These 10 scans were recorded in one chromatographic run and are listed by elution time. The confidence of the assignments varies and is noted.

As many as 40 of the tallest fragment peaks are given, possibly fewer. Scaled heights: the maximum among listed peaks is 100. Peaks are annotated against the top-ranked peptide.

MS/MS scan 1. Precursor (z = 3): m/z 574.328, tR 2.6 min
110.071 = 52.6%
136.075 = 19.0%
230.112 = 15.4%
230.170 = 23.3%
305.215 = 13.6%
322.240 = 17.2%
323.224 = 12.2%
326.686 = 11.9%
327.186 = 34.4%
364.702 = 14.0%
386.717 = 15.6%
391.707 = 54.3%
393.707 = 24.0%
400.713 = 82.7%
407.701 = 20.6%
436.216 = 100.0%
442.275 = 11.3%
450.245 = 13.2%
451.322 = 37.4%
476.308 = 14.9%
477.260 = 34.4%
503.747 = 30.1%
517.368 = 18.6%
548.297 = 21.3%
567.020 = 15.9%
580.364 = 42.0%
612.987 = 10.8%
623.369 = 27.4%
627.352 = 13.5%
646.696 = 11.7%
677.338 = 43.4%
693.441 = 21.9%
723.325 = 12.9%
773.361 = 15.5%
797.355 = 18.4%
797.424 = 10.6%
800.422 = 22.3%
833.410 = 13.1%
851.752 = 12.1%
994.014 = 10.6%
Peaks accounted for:
110.071	immonium H
230.112	int. AGT
305.215	tag ion
327.186	b4-H2O++
391.707	b5-H2O++
400.713	b5++
442.275	b1+
450.245	b6++
451.322	y1+
580.364	y2+
693.441	y3+
800.422	b5+
Best match: [TMTpro]-HAGTEVELEK[TMTpro] (prob. 0.99)

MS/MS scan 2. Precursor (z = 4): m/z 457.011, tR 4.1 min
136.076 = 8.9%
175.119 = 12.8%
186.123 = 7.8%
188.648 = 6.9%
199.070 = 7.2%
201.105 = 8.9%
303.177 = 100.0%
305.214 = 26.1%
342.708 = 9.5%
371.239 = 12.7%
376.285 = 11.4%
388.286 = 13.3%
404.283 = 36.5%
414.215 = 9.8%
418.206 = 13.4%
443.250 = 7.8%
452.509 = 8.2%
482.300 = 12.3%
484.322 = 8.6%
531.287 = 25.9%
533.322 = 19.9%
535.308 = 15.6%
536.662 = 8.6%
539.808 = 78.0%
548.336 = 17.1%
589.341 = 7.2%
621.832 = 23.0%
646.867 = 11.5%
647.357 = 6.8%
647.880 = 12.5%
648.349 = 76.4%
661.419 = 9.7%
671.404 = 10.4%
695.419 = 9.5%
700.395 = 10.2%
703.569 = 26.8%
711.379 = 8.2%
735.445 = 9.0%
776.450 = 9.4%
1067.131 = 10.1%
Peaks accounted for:
175.119	y1+
303.177	y2+
305.214	tag ion
376.285	a1+
404.283	b1+
418.206	y3+
452.509	precursor-H2O++++
482.300	y5++
531.287	y4+
533.322	b2+
539.808	y6++
548.336	int. DK[TMTpro]
589.341	y7++
646.867	y8++
647.880	b6++
648.349	b3+
661.419	int. DK[TMTpro]L
695.419	b7-H2O++
711.379	y9++
776.450	int. DK[TMTpro]LD
Best match: [TMTpro]-VEDVDK[TMTpro]LDQR (prob. 0.99)

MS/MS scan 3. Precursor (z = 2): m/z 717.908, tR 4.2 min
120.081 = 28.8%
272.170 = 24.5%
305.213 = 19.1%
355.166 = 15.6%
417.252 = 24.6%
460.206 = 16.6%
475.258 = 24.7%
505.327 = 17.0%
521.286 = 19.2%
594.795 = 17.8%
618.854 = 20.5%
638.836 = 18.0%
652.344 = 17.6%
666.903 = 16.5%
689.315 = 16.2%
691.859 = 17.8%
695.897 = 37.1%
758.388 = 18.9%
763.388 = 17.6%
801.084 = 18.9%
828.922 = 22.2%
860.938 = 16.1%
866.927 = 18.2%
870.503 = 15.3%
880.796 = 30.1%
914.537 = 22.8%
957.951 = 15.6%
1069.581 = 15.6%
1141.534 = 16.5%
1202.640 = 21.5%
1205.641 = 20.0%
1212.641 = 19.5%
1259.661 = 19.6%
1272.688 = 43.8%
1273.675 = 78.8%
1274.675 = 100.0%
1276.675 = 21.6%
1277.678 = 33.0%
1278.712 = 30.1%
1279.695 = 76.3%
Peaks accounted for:
272.170	y2+
305.213	tag ion
521.286	b2+
914.537	y8+
Best match: [TMTpro]-TDEVVTLTPR (prob. 0.60)

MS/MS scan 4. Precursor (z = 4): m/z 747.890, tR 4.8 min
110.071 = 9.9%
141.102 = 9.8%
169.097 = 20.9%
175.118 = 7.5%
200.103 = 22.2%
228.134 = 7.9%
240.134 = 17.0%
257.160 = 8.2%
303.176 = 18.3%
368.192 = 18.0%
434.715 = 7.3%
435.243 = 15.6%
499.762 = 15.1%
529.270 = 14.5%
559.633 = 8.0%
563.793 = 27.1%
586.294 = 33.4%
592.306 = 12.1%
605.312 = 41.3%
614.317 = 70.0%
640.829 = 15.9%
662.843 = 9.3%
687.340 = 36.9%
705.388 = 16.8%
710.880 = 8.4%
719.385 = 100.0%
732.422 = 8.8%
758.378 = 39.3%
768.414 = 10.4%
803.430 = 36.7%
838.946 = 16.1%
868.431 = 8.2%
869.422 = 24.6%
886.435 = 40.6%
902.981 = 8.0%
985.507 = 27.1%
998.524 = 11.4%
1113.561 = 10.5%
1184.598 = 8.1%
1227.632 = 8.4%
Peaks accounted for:
110.071	immonium H
141.102	int. PA-CO
169.097	int. PA
175.118	y1+
200.103	int. AQ
228.134	int. QV
240.134	int. PAA
303.176	y3+
368.192	int. PAAQ
434.715	y9-H2O++
435.243	b6++
499.762	b7++
529.270	y5+
563.793	b8++
586.294	y6+
605.312	b9-H2O++
614.317	b9++
662.843	b10++
687.340	y7+
719.385	b11++
732.422	b5+
758.378	y8+
803.430	b13++
838.946	b14++
868.431	y9-H2O+
886.435	y9+
902.981	b15++
985.507	y10+
998.524	b7+
1113.561	y11+
1184.598	y12+
1227.632	b9+
Best match: [TMTpro]-AEGLGHEQTPLPAAQAQVQATGPEAGR (prob. 0.99)

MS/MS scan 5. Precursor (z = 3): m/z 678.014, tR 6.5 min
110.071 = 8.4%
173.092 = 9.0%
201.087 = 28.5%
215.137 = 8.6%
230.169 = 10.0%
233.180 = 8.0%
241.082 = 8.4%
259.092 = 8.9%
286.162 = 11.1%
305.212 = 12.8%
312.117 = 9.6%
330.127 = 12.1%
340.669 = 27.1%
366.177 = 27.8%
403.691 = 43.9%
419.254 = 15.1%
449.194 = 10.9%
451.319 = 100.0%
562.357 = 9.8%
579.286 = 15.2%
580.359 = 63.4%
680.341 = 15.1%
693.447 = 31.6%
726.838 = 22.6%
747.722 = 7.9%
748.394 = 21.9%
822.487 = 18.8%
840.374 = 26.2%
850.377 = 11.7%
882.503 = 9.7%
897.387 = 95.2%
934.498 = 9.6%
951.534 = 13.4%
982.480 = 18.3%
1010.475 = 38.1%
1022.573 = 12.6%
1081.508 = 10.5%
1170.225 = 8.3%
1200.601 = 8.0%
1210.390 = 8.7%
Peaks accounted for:
173.092	int. AE-CO
201.087	int. AE
241.082	int. EE-H2O
259.092	int. EE
305.212	tag ion
312.117	int. AEE-H2O
330.127	int. AEE
419.254	b1+
451.319	y1+
562.357	y2-H2O+
579.286	b2+
580.359	y2+
680.341	b3+
693.447	y3+
822.487	y4+
840.374	b4+
897.387	b5+
934.498	y5-NH3+
951.534	y5+
982.480	a6+
1010.475	b6+
1022.573	y6+
1081.508	b7+
Best match: [TMTpro]-NC[Carbamidomethyl]TC[Carbamidomethyl]GLAEELEK[TMTpro] (prob. 0.99)

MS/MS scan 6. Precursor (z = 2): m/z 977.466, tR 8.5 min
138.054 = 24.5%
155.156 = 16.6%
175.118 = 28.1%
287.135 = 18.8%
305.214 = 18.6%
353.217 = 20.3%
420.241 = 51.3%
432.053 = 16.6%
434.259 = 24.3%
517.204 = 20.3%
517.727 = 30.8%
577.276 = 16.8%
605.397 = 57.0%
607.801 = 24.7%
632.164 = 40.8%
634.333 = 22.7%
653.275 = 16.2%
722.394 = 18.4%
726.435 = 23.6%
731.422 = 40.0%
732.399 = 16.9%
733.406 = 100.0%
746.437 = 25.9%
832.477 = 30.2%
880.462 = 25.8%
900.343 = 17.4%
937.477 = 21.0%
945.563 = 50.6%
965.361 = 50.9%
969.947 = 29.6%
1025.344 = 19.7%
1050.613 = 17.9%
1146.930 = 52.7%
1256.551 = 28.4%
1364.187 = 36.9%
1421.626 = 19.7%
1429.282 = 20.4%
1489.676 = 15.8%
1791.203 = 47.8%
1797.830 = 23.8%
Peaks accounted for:
175.118	y1+
305.214	tag ion
420.241	b1+
653.275	y10-NH3++
1421.626	y11+
Best match: [TMTpro]-DLVFEEAC[Carbamidomethyl]GYYQR (prob. 0.90)

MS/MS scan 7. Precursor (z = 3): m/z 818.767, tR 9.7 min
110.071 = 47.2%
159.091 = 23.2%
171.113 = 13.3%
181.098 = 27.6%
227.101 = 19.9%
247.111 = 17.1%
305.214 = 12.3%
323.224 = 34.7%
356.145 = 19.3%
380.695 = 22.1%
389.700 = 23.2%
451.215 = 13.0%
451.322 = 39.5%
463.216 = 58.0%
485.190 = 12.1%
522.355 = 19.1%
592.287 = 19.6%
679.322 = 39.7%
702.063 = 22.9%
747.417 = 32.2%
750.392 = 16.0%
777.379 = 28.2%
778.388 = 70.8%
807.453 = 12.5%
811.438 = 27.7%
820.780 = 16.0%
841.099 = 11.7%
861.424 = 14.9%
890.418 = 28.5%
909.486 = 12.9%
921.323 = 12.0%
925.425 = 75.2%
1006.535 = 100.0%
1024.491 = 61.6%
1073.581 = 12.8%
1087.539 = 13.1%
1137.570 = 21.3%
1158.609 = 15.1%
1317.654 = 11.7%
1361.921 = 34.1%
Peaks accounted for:
227.101	int. PE
247.111	int. VM[Oxidation]
305.214	tag ion
356.145	int. PEE
451.322	y1+
485.190	int. PEEE
522.355	y2+
592.287	b3+
679.322	b4+
750.392	a5+
778.388	b5+
861.424	b6-CH4SO+
909.486	y5+
925.425	b6+
1006.535	y6+
1024.491	b7+
1073.581	b8-CH4SO+
1137.570	b8+
1317.654	b10-H2O+
Best match: [TMTpro]-DGDSVM[Oxidation]VLPTIPEEEAK[TMTpro] (prob. 0.99)

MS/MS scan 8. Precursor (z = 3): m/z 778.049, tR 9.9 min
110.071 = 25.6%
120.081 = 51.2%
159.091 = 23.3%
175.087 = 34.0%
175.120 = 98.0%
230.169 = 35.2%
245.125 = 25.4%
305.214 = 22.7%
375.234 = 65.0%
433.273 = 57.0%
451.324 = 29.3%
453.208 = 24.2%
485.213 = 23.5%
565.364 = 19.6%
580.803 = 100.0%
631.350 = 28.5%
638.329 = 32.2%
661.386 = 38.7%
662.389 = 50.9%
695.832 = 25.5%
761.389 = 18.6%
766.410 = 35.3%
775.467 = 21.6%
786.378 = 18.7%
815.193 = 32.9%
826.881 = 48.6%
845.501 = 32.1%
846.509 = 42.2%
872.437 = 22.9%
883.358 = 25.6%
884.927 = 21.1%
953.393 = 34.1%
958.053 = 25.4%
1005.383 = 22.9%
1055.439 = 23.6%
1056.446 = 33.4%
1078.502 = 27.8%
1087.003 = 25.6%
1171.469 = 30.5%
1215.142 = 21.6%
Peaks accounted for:
120.081	immonium F
175.120	y1+
245.125	y2-NH3+
305.214	tag ion
375.234	y3+
565.364	b2+
580.803	y10++
638.329	y11++
662.389	b3-H2O+
695.832	y12++
826.881	y14++
872.437	y7-NH3+
Best match: [TMTpro]-IFDFDDDGTLNREDLSR (prob. 0.90)

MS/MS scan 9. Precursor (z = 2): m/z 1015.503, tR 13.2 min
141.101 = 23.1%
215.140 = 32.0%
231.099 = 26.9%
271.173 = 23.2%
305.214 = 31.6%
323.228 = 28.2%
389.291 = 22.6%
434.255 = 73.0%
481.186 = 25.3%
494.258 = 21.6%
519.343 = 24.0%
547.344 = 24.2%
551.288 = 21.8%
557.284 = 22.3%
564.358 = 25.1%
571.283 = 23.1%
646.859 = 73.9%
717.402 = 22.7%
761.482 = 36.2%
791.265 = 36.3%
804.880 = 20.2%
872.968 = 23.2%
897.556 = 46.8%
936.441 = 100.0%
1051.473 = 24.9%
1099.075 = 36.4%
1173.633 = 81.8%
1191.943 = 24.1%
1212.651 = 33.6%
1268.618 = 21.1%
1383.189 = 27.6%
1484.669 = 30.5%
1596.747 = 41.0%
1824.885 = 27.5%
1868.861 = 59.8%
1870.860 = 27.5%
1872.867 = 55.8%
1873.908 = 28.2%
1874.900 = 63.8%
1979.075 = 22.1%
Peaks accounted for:
305.214	tag ion
434.255	b1+
519.343	a2+
547.344	b2+
761.482	b4+
936.441	y7+
1051.473	y8+
1596.747	y13+
Best match: [TMTpro]-ELTLSMDELEENFR (prob. 0.90)

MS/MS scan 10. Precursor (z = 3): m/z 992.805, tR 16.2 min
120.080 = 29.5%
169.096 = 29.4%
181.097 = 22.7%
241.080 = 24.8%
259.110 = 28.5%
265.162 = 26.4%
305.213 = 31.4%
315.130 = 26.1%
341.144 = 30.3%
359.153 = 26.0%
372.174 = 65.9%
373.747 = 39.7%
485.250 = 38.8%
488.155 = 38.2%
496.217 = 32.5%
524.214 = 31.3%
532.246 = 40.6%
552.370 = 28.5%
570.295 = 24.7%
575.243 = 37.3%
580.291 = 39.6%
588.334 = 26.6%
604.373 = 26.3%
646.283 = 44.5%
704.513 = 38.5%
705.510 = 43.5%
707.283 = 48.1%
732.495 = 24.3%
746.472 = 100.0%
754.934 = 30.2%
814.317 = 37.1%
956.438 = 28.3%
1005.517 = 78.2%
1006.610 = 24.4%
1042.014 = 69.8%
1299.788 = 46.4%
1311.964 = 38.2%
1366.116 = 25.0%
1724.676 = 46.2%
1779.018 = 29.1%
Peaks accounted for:
120.080	immonium F
305.213	tag ion
341.144	b4-H2O+
359.153	b4+
373.747	y4++
552.370	y2+
746.472	y4+
Best match: [Acetyl]-ASTGSQASDIDEIFGFFNDGEPPTK[TMTpro] (prob. 0.60)

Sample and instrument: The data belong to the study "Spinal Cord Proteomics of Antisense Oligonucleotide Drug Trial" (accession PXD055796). Organism: Homo sapiens. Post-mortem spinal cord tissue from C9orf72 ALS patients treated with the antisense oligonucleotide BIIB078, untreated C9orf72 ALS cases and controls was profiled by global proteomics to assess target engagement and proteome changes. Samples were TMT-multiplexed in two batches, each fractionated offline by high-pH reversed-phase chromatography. The protease here was trypsin. Measured on Orbitrap Astral (HCD).